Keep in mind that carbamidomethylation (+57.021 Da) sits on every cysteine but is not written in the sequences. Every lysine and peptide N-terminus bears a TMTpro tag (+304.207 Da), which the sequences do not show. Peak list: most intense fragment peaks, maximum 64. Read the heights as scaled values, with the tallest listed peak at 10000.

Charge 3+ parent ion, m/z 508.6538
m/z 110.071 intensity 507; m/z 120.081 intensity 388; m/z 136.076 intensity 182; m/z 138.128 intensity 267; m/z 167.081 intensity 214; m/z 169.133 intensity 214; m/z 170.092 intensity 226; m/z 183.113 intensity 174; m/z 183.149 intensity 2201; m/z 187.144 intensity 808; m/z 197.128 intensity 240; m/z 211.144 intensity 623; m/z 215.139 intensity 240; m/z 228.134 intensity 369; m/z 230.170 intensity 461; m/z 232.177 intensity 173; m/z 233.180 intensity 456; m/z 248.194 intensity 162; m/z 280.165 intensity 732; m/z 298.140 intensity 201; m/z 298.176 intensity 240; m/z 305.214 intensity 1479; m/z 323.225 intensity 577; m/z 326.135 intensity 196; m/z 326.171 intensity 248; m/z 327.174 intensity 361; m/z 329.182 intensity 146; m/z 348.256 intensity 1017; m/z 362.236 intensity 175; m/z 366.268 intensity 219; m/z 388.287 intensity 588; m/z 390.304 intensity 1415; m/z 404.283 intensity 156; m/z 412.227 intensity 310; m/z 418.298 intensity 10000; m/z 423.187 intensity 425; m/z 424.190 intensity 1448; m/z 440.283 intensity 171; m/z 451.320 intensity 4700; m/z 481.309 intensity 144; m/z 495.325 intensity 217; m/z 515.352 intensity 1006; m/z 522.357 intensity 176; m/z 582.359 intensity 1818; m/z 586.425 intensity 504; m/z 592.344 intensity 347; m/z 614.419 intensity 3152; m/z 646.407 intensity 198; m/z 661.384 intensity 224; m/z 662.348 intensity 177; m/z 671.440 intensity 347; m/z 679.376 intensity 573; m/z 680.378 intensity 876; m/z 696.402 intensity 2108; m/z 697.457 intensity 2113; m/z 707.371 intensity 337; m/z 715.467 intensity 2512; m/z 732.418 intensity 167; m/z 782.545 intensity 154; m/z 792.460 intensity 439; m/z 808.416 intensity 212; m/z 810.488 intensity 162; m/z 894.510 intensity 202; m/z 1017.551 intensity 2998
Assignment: IPVTLNMK
Confidence: 0.99
Modifications: only the fixed ones
Molecular formula: C57[13C]14H124N12[15N]4O17S
Calculated monoisotopic mass: 1522.9402 Da
Protein match: Acyl-protein thioesterase 2 (Lypla2, Q9QYL8)
Organism: Rattus norvegicus
Order taken from the database: none
Annotated peaks: 451.320 = y1, 582.359 = y2, 696.402 = y3, 418.298 = b1, 515.352 = b2, 614.419 = b3, 715.467 = b4, 679.376 = y3-17, 792.460 = y4-17, 697.457 = b4-18, 390.304 = a1, 586.425 = a3, 169.133 = internal PV-28, 187.144 = internal TL-28, 197.128 = internal PV, 215.139 = internal TL, 228.134 = internal LN, 280.165 = internal PVT-18, 298.176 = internal PVT, 329.182 = internal TLN, 305.214 = intact tag

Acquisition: Origin (species): Rattus norvegicus. Sample conditions: material: hippocampus; time: aged (70 weeks old at start); tmt mix: ethanol gavage and water gavage rats; fraction: 22. For digestion, trypsin was used. The peptides were measured on Q Exactive HF.